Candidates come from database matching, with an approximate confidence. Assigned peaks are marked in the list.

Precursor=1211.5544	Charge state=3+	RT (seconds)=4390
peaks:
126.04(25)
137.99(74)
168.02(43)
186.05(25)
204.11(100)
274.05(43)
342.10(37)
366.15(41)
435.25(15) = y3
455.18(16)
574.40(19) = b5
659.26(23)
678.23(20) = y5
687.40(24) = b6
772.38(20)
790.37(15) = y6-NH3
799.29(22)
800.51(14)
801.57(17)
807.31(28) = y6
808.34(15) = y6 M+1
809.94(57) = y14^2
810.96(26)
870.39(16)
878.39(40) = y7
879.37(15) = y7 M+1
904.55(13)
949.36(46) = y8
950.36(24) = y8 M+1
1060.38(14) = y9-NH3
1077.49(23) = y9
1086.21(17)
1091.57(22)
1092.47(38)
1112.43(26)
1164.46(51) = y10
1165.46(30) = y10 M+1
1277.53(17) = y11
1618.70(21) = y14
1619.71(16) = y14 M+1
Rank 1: FLAELLSEPNQTENDALEPEDLSQAAEQDEMR
Match confidence: high
Mods: none
Formula: C152H238N40O61S
Share of listed intensity explained: 43%
Bond coverage: 11 of 31
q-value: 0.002
Protein match: Somatostatin (SST, P61278)
Precursor neutral mass: 3631.641 Da
Order not shown by the fragments: F1-L5, S7-E18, P19-D21, Q28-D29, E30-R32

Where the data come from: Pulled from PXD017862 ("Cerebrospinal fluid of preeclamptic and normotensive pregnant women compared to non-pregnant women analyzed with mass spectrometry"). Source organism: Homo sapiens. Recorded for this sample: material: cerebrospinal fluid; clinical group: non-pregnant. enzyme=trypsin. Run on Orbitrap Fusion Lumos, fragmented with HCD. Fragment m/z values are accurate only to about 0.5.